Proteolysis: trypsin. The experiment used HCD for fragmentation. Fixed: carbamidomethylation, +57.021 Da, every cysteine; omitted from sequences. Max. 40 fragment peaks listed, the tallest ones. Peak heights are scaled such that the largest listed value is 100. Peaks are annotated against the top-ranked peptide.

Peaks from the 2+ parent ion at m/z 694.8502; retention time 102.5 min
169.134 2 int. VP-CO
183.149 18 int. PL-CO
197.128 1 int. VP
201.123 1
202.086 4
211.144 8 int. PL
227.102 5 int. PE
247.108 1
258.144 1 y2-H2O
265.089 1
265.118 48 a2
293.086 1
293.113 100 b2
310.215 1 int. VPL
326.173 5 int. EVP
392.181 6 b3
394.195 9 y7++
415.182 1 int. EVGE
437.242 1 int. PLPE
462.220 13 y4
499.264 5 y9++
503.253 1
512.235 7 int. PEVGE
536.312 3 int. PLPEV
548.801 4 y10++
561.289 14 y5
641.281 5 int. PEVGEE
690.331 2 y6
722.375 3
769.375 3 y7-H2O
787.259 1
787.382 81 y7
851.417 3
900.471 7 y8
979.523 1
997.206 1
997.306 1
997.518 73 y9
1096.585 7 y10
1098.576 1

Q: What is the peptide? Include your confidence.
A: YEVPLPEVGEEK - 0.99

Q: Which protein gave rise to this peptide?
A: 2-methylcitrate dehydratase (B9G79_06770, A0A1Z3N741, Bdellovibrio bacteriovorus), residues 264 to 275 (shared; other genes: 1).

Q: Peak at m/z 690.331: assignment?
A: Identity of m/z 690.331: y6 - the last 6 residues (EVGEEK), charge 1+.